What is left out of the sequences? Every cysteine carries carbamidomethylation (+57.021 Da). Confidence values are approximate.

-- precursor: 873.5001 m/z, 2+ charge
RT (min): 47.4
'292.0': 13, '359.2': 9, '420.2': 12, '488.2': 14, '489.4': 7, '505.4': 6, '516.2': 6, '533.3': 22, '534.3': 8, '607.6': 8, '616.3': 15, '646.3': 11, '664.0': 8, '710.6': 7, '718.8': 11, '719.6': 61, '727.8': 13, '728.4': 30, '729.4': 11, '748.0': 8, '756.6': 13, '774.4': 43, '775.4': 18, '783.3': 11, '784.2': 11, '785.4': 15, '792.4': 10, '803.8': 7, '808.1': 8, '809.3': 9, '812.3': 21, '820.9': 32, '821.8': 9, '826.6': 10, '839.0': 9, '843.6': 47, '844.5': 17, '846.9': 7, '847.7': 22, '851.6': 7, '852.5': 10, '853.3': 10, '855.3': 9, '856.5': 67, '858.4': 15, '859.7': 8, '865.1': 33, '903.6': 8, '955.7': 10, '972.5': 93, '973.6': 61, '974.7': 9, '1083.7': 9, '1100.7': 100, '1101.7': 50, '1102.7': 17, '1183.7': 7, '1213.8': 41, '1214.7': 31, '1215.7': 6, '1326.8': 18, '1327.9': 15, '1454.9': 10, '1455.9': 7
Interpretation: YQQLIKENLKEIAR (near certain)
Mods: none | Monoisotopic mass: 1744.9836 Da | Backbone bonds with an ion: 10 of 13 | Protein match: Methylmalonate-semialdehyde/malonate-semialdehyde dehydrogenase [acylating], mitochondrial (Aldh6a1, Q9EQ20) | Protein's organism: Mus musculus
Matched peaks: 359.2 -> y(3) | 488.2 -> y(4) | 616.3 -> y(5) | 729.4 -> y(6) | 843.6 -> y(7) | 972.5 -> y(8) | 1100.7 -> y(9) | 1213.8 -> y(10) | 607.6 -> y(10)^2+ | 1326.8 -> y(11) | 664.0 -> y(11)^2+ | 1454.9 -> y(12) | 292.0 -> b(2) | 420.2 -> b(3) | 533.3 -> b(4) | 646.3 -> b(5) | 774.4 -> b(6) | 903.6 -> b(7) | 826.6 -> y(7)-17 | 1083.7 -> y(9)-17 | 516.2 -> b(4)-17 | 505.4 -> a(4) | 534.3 -> b(4) M+1 | 775.4 -> b(6) M+1 | 844.5 -> y(7) M+1 | 973.6 -> y(8) M+1 | 1101.7 -> y(9) M+1 | 1214.7 -> y(10) M+1 | 1327.9 -> y(11) M+1 | 1455.9 -> y(12) M+1

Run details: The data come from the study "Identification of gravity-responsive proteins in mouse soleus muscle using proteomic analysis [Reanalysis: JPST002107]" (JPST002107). Species of origin: Mus musculus. Digestion: trypsin. Instrument and fragmentation method: LTQ Orbitrap Elite, CID. Fragment masses are of low resolution, good to about 0.5 m/z.